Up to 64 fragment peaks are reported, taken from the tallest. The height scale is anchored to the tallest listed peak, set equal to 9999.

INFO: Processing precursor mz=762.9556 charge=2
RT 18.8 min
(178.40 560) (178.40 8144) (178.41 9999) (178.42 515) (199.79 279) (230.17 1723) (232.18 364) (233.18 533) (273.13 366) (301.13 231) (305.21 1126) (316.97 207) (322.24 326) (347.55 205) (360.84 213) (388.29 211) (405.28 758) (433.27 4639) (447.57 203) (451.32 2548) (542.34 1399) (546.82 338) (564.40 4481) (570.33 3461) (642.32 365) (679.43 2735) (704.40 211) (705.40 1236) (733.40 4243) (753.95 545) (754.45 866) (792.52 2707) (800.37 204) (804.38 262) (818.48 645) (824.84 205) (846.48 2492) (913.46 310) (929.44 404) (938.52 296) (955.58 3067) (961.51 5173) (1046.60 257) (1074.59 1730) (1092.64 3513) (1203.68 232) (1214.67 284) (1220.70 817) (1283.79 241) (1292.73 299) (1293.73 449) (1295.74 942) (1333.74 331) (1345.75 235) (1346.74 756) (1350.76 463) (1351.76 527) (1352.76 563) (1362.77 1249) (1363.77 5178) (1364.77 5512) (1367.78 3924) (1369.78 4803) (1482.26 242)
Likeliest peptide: (tmtpro)-QHYIDLK(tmtpro) 99%
PTMs: a TMTpro tag on the N-terminus and a TMTpro tag on K7 | Elemental formula: C58[13C]14H115N13[15N]4O18 | Share of listed intensity explained: 48% | Backbone bonds with an ion: 6 of 6 | Residues whose order the peaks leave open: none
Marked peaks: int HY-CO at 273.13 | int HY at 301.13 | intact tag at 305.21 | a1 at 405.28 | b1 at 433.27 | y1 at 451.32 | a2 at 542.34 | y6^2 at 546.82 | y2 at 564.40 | b2 at 570.33 | y3 at 679.43 | a3 at 705.40 | b3 at 733.40 | precursor-H2O^2 at 753.95 | precursor-NH3^2 at 754.45 | y4 at 792.52 | a4 at 818.48 | b4 at 846.48 | y5 at 955.58 | b5 at 961.51 | a6 at 1046.60 | b6 at 1074.59 | y6 at 1092.64

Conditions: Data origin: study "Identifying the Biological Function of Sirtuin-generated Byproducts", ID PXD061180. The sample was sourced from Homo sapiens. The sample: strain: HCT116; material: cell lysate; extract: soluble fraction after 48-58 °C heat gradient; multiplexed treatments: water control, O-acetyl-ADP-ribose, ADP-ribose, nicotinamide, NAD, AMP (1 mM each). The protease here was trypsin. Which instrument and fragmentation? Orbitrap Fusion Lumos and HCD.